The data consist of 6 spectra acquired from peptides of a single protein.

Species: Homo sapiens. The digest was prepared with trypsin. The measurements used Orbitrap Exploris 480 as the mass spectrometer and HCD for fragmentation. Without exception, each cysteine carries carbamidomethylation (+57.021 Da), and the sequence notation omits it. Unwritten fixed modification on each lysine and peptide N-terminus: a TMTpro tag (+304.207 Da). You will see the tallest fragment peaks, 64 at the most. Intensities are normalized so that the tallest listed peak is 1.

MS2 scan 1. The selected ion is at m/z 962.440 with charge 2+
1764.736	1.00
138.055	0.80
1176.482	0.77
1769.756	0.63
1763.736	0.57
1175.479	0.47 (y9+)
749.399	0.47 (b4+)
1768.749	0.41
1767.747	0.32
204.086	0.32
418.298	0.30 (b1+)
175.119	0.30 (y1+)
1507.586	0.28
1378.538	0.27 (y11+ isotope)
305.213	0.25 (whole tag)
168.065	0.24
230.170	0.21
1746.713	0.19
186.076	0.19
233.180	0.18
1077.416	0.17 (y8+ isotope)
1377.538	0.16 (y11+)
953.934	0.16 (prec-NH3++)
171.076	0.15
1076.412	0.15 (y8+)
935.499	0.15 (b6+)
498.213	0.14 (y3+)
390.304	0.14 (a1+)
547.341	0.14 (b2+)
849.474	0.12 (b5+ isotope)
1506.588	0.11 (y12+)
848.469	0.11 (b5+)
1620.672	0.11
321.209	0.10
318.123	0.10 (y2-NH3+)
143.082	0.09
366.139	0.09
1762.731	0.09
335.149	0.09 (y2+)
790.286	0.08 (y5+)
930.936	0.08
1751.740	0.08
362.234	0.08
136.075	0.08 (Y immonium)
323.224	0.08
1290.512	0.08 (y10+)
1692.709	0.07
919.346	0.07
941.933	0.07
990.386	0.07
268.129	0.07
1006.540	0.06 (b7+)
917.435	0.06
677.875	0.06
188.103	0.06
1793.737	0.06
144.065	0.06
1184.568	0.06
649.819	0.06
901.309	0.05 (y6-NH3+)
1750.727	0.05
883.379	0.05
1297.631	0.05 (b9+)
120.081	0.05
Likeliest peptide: LESDVSAQM[+31.9898]EYCR, 0.90

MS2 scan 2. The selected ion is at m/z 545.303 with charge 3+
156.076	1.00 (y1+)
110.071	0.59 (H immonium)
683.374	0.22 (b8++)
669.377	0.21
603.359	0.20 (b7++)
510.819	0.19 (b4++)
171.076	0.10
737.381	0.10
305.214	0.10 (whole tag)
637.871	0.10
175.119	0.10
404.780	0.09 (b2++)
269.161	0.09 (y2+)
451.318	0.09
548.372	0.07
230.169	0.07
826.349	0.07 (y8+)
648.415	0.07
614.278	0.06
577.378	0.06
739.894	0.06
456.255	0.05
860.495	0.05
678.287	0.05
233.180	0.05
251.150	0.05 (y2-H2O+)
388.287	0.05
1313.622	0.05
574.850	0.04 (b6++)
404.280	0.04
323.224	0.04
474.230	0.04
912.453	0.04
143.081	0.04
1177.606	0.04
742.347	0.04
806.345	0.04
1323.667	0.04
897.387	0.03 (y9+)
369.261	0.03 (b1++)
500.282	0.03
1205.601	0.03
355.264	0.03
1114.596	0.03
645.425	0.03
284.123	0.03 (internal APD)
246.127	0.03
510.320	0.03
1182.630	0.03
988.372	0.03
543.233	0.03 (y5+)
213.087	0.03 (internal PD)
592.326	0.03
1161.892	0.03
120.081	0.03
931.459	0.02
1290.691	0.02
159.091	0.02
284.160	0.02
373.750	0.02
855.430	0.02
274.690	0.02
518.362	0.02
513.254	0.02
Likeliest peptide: KAPDAGGCLH, 0.99

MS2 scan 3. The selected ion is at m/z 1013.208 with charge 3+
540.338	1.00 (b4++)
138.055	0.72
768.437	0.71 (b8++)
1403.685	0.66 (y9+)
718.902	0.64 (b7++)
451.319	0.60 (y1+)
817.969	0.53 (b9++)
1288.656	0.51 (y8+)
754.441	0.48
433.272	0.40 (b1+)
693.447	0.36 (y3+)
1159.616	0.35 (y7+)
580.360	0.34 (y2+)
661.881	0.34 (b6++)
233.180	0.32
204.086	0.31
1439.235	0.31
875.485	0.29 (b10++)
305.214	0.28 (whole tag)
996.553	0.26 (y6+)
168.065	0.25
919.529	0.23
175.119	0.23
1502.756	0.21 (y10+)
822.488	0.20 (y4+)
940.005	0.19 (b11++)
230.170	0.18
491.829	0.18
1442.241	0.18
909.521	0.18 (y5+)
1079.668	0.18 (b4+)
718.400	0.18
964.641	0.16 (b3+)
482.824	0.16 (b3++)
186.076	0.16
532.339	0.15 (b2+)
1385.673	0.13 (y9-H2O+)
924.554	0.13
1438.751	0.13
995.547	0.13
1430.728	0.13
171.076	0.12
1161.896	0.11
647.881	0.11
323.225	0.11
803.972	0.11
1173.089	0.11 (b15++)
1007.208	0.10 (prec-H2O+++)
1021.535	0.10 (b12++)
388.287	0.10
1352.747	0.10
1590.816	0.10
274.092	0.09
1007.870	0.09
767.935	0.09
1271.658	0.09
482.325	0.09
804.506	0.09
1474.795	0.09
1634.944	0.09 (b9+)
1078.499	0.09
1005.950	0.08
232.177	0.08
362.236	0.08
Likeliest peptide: QVKDNENVVN[+0.9840]EYSSELEK, 0.99

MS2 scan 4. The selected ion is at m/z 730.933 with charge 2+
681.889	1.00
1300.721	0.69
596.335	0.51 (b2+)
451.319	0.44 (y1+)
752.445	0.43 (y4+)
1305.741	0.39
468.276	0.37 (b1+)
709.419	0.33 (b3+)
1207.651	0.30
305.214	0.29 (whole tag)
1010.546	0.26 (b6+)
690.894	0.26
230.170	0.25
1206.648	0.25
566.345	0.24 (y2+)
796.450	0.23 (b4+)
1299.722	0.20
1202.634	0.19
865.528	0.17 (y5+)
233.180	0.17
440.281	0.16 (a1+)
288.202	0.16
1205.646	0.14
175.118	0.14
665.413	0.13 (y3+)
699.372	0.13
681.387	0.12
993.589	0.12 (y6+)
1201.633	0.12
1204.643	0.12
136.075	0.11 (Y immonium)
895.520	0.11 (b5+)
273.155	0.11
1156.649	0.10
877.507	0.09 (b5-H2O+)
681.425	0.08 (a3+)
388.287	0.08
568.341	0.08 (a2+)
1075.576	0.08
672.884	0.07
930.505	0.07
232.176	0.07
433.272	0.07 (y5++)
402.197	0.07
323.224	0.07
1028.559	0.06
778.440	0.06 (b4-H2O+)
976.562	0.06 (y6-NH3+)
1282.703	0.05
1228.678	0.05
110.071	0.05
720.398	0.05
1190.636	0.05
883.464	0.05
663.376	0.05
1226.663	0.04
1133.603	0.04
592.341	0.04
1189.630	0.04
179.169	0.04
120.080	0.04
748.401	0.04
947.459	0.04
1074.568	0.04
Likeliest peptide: YQISVN[+0.9840]K, 0.99

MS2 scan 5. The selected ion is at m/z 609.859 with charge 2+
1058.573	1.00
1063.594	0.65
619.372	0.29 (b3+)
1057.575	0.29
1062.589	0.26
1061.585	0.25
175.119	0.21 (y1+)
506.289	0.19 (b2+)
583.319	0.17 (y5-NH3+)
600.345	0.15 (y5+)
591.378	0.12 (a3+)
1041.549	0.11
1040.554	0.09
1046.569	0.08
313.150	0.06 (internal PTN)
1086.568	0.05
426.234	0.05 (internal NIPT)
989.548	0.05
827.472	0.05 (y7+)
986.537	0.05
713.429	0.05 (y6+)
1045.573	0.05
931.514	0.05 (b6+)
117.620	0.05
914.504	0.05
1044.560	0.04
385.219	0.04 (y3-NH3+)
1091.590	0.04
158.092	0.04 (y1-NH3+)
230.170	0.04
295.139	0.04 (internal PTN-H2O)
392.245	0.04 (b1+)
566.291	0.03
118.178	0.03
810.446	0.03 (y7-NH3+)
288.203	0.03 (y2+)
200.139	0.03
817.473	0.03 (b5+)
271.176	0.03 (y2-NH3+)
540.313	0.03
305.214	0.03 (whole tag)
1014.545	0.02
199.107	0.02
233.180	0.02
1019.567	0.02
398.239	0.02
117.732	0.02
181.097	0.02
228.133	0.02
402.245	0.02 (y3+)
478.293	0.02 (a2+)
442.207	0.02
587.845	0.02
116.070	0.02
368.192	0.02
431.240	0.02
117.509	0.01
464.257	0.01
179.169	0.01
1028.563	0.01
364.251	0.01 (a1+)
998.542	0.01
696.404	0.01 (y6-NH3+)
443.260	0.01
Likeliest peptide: SNIPTNLR, 0.99

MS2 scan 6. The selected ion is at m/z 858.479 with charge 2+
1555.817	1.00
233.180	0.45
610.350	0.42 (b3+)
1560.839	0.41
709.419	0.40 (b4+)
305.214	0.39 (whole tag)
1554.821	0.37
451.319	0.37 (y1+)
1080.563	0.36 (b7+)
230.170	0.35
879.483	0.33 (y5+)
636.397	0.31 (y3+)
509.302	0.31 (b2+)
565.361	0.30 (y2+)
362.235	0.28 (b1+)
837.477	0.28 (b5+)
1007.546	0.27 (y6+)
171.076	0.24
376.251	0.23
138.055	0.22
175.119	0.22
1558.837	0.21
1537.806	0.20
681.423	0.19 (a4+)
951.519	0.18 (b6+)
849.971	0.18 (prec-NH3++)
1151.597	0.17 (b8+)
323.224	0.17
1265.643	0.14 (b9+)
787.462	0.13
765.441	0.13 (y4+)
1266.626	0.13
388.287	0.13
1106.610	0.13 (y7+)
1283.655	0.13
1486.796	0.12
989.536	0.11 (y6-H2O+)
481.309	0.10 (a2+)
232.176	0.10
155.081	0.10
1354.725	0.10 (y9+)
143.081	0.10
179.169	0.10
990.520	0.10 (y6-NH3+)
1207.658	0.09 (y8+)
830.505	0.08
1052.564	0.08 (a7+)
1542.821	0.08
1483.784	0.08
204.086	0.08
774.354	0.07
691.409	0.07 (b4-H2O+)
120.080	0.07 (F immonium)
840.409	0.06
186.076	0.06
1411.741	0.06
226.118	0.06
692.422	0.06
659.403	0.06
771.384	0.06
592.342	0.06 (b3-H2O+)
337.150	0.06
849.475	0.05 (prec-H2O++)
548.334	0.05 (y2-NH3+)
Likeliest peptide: GFTVQNEANK, 0.99

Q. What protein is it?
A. Fibrinogen beta chain (FGB, P02675).

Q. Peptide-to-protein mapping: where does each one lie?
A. KAPDAGGCLH (88-97), QVKDNENVVNEYSSELEK (161-178), SNIPTNLR (189-196), LESDVSAQMEYCR (212-224), GFTVQNEANK (358-367), YQISVNK (368-374).

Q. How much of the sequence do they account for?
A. Coverage 13% (66/491 residues).